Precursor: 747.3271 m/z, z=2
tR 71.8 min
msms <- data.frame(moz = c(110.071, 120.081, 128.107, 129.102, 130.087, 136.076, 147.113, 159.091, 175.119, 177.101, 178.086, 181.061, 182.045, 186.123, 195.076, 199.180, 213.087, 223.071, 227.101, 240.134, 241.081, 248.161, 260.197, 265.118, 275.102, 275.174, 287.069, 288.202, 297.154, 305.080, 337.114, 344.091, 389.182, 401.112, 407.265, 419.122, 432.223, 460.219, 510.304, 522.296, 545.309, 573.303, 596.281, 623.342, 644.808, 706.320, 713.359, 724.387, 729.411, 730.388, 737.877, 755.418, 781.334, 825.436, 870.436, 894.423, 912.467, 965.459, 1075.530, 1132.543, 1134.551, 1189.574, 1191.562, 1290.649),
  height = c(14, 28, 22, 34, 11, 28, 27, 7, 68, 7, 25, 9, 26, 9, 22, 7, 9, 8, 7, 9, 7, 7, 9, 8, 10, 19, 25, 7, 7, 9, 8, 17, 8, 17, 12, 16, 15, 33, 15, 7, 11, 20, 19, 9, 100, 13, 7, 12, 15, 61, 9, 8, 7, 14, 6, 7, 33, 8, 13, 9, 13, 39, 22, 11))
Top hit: (ac)-DM(ox)GGYSTTTDFIK
Reliability: 0.70
Other contenders: other, probability 0.30
Peak assignments: 147.113: y1, 260.197: y2, 407.265: y3, 522.296: y4, 623.342: y5, 724.387: y6, 825.436: y7, 912.467: y8, 1075.530: y9, 1132.543: y10, 1189.574: y11, 305.080: b2, 419.122: b4, 129.102: y1-H2O, 130.087: y1-NH3, 241.081: b2-CH4SO, 287.069: b2-H2O, 344.091: b3-H2O, 401.112: b4-H2O, 120.081: imm. F, 136.076: imm. Y

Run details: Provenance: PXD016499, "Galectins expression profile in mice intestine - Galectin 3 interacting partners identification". Sample: Mus musculus. Recorded for this sample: strain: C57BL/6; material: jejunum enterocytes. Proteolysis: trypsin. How were the ions fragmented? By HCD.